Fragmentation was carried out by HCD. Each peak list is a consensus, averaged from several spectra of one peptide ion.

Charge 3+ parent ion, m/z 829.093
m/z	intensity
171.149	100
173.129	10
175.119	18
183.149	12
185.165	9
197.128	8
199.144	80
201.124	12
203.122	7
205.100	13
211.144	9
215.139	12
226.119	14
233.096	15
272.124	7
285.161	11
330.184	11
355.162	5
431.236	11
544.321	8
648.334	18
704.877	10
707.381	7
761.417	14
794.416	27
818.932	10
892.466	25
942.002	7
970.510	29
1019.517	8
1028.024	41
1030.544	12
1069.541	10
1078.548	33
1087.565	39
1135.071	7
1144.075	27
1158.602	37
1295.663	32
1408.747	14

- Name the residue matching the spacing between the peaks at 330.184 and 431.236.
  Delta = 101.052; match: threonine (T) (residue mass 101.048).

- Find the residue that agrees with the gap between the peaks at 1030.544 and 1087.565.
  That is a gap of 57.021, so it matches glycine (G) (residue mass 57.021).

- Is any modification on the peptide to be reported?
  Yes, it bears deamidation on N5.

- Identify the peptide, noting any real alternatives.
  VVMTN(+0.98)GVFDILHAGHVSYLANAR
Match confidence: 0.99
Competing matches: none

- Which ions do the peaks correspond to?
  y1	175.119
y5	544.321
y6	707.381
y7	794.416
y9	1030.544
y10	1087.565
y11	1158.602
y12	1295.663
y12^2+	648.334
y13	1408.747
y13^2+	704.877
y14^2+	761.417
y15^2+	818.932
y16^2+	892.466
y17^2+	942.002
y18^2+	970.510
y20^2+	1078.548
y21^2+	1144.075
b2	199.144
b3	330.184
b4	431.236
b19^2+	1028.024
y21-H2O^2+	1135.071
b19-NH3^2+	1019.517
a2	171.149
internal MT-CO	205.100
internal MT	233.096
internal N(+0.98)GV	272.124

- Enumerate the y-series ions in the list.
  y1, y5, y6, y7, y9, y10, y11, y12, y13, y14, y15, y16, y17, y18, y20 and y21.

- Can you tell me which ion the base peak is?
  m/z 171.149 corresponds to a2, i.e. the first 2 residues (VV), charge 1+, minus CO.

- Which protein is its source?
  Bifunctional protein HldE (hldE, P76658), residues 342 to 364.